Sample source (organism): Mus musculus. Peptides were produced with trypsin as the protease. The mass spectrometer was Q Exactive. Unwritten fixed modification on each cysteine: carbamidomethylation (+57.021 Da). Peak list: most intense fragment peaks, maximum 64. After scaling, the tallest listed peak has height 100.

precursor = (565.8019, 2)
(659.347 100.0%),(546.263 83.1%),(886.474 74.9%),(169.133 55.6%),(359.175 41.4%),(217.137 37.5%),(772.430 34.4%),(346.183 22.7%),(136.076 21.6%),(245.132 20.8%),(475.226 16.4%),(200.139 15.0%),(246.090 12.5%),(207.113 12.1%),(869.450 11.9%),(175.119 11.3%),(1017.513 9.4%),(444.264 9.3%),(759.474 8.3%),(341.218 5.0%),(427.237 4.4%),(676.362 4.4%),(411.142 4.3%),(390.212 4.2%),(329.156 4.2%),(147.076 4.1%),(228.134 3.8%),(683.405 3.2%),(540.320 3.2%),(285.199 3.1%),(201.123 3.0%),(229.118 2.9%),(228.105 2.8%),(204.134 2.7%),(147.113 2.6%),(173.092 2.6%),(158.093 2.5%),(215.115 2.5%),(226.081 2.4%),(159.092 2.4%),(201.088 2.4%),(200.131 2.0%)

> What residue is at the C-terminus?
R = arginine.

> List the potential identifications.
LMNLLAENGR
Match probability: 99%

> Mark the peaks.
y1 175.119, y3 346.183, y4 475.226, y5 546.263, y6 659.347, y7 772.430, y8 886.474, y9 1017.513, b2 245.132, b3 359.175, y1-NH3 158.093, y2-NH3 215.115, y3-NH3 329.156, y8-NH3 869.450, a2 217.137, AE-CO internal 173.092, NL-CO internal 200.139, AE internal 201.088, NL internal 228.134, MN internal 246.090, NLL internal 341.218

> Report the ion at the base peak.
Ion y6 is the peak at m/z 659.347: the last 6 residues (LAENGR), charge 1+.

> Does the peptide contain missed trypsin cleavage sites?
No missed sites.

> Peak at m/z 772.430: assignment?
What appears at m/z 772.430 is y7, namely the last 7 residues (LLAENGR), charge 1+.